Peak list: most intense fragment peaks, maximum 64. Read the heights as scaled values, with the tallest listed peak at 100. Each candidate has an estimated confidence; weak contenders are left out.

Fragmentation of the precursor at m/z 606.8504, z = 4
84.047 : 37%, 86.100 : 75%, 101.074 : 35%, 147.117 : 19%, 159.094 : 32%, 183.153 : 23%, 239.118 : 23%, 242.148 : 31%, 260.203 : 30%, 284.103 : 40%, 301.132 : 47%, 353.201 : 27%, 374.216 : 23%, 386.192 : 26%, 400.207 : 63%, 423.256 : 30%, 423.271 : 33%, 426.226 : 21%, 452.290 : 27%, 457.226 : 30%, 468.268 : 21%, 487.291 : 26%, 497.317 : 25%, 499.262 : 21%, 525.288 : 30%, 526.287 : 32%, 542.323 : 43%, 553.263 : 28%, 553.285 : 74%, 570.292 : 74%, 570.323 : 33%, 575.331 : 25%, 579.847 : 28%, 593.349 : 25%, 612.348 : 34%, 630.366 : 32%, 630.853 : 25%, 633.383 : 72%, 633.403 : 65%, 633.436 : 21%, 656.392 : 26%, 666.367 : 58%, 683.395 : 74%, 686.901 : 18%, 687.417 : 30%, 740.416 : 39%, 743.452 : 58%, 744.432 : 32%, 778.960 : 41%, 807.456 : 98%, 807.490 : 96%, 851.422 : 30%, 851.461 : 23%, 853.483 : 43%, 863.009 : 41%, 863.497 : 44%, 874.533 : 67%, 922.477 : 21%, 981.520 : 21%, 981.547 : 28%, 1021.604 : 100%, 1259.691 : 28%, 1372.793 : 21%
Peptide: WNVLGLQGALLTHFLQPIYLK
ID confidence: firm
Modifications: none
Molecular formula: C118H182N28O27
Calculated monoisotopic mass: 2423.3729 Da
Cleavages seen: 13 of 20
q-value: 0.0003
Neutral mass: 2423.372 Da
Stretches of unproven order: W1-N2, V3-G5, L15-Q16, P17-I18, Y19-K21
Ion assignments: 423.26 -> y(3); 633.40 -> y(5); 874.53 -> y(7); 1021.60 -> y(8); 579.85 -> y(9)²⁺; 1259.69 -> y(10); 630.37 -> y(10)²⁺; 1372.79 -> y(11); 686.90 -> y(11)²⁺; 743.45 -> y(12)²⁺; 778.96 -> y(13)²⁺; 807.49 -> y(14)²⁺; 301.13 -> b(2); 570.29 -> b(5); 683.40 -> b(6); 744.43 -> y(6)-NH3; 284.10 -> b(2)-NH3; 553.29 -> b(5)-NH3; 666.37 -> b(6)-NH3; 922.48 -> b(9)-NH3; 242.15 -> int LQ; 487.29 -> int PIYL; 499.26 -> int LTHF; 159.09 -> immonium W

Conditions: Sample: Homo sapiens. Peptides were produced with trypsin as the protease. Recorded on TripleTOF 5600.